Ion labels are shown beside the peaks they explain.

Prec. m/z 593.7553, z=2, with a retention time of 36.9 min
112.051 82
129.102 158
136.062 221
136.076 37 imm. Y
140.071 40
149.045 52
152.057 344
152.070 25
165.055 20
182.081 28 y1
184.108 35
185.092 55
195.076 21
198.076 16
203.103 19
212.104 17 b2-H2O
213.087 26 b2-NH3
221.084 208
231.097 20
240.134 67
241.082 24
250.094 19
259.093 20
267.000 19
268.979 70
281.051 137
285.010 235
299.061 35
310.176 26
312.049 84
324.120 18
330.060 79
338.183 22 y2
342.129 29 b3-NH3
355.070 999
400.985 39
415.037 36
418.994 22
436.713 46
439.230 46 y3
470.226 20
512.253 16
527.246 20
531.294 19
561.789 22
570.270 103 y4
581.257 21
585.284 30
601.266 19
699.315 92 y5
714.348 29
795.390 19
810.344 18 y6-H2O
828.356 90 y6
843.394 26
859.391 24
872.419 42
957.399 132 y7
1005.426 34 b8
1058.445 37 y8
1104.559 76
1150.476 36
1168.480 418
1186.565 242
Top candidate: QTEEEMTRY
Chance of being right: 0.90
Mods: none
Mass error: -1.0 ppm
Explained intensity: 14%
Bond coverage: 8 of 8
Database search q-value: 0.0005
Neutral mass: 1185.496 Da

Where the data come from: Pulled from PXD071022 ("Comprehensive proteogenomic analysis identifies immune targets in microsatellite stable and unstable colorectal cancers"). Source species: Homo sapiens. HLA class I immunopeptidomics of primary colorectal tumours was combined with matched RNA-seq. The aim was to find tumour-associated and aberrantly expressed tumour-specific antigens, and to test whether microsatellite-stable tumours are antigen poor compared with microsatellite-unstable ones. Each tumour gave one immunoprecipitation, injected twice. The sample: material: primary tumor tissue (rectum); clinical group: rectum adenocarcinoma; extract: HLA class I peptides (W6/32 immunoprecipitation). Was there a digestion step? No, the peptides were measured without protease treatment. MS instrument: Orbitrap Ascend.